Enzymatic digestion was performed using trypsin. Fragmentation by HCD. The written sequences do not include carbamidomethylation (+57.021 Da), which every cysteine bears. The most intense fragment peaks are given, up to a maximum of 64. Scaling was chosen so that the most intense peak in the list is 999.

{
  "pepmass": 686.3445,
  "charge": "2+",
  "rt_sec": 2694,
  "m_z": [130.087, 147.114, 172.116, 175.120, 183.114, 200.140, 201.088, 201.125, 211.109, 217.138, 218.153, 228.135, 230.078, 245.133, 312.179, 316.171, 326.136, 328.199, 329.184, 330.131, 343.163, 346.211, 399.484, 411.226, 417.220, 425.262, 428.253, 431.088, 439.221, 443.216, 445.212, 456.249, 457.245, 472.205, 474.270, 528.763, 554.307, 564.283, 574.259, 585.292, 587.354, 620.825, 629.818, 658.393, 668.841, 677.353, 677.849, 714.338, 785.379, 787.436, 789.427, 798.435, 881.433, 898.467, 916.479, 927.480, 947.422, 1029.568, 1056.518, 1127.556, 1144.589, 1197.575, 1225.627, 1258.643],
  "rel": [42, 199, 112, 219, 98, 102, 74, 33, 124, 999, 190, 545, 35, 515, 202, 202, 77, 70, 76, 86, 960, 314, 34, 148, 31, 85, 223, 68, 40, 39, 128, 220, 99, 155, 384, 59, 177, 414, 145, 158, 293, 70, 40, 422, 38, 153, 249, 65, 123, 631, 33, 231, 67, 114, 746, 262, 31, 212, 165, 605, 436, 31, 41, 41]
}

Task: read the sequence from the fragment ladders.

Since the precursor at m/z 686.3445 has charge 2+, its neutral mass is 1370.674 Da.

y-ion series, C-terminus onward, starting at 19.018 (water plus a proton):
y1 175.120: +156.102 = R
y2 312.179: +137.059 = H
y3 425.262: +113.083 = L/I
y4 554.307: +129.045 = E
y6 798.435: +244.128 = maybe F + P, or L/I + M; order not shown
y7 927.480: +129.045 = E
y8 1056.518: +129.038 = E
y9 1127.556: +71.038 = A
Step from the final y ion to the whole peptide (MH+): 244.13 = maybe F + P, or L/I + M; order not shown

b ladder, starting at 1.007 for a proton, read from the N-terminus:
b2 245.133: +244.126 = maybe F + P, or L/I + M; order not shown
b3 316.171: +71.038 = A
b4 445.212: +129.041 = E
b5 574.259: +129.047 = E
b ion 947.422: +373.163 = a gap (residues unknown)
b ion 1197.575: +250.153 = maybe H + L/I; order not shown
Mass difference, last b ion to MH+ minus H2O: 156.10 = R

Together the steps give <gap 244.126>AEE<gap 244.128>ELHR, with each open stretch written as its mass. I and L are not distinguished.

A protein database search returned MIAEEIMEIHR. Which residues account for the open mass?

244.126 Da is MI, whose residues add up to 244.125.
244.128 Da is IM, whose residues add up to 244.125.
Peptide mass: 1370.669 Da (calculated).

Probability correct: 0.99
Ion assignments: 217.138 [a2]; 1127.556 [y9]; 245.133 [b2]; 564.283 [y9 2+]; 927.480 [y7]; 798.435 [y6]; 175.120 [y1]; 312.179 [y2]; 316.171 [b3]; 554.307 [y4]; 1056.518 [y8]; 574.259 [b5]; 445.212 [b4]; 330.131 [internal-AEE]; 425.262 [y3]; 620.825 [y10 2+]; 528.763 [y8 2+]; 443.216 [internal-IAEE]; 417.220 [a4]; 947.422 [b8]; 1197.575 [b10]